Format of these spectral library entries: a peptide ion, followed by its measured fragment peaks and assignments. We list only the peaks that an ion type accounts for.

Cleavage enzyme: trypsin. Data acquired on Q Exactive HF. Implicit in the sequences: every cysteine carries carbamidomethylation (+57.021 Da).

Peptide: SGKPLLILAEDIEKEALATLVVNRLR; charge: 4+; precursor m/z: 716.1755
175.118 16 y1
183.148 54 internal PL-28
185.128 10 internal LA
186.123 42 internal GK
199.179 22 internal LL-28
211.143 92 internal PL
227.174 28 internal LL
273.155 19 b3
324.227 100 internal PLL
429.198 10 internal LAED
437.310 42 internal PLLI
550.396 9 internal PLLIL
596.375 15 b6
613.388 19 y11^2+
677.909 37 y12^2+
680.718 9 y18^3+
709.456 28 b7
741.957 42 y13^2+
806.476 47 y14^2+
863.022 25 y15^2+
863.518 29 y15^2+ isotope
920.529 24 y16^2+
985.053 35 y17^2+
1020.573 84 y18^2+
1077.115 83 y19^2+
1133.655 37 y20^2+
1190.203 21 y21^2+
Certainty: 99%

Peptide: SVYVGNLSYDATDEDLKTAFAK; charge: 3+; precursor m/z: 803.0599
159.112 100 a2
172.071 21 internal GN
187.107 62 b2
218.149 19 y2
228.133 15 internal NL
235.143 82 internal VY-28
263.138 21 internal VY
271.138 17 internal VGN
285.156 20 internal GNL
350.170 64 b3
365.218 26 y3
366.128 17 internal SYD
372.189 8 internal GNLS
436.257 13 y4
537.302 27 y5
655.333 8 y12^2+
665.394 8 y6
778.482 24 y7
837.894 16 y15^2+
838.394 20 y15^2+ isotope
893.509 16 y8
979.977 15 y18^2+
1022.544 15 y9
1137.577 20 y10
1238.625 32 y11
1309.659 29 y12
1424.681 32 y13
1587.750 15 y14
1588.747 19 y14 isotope
1674.785 23 y15
Certainty: 99%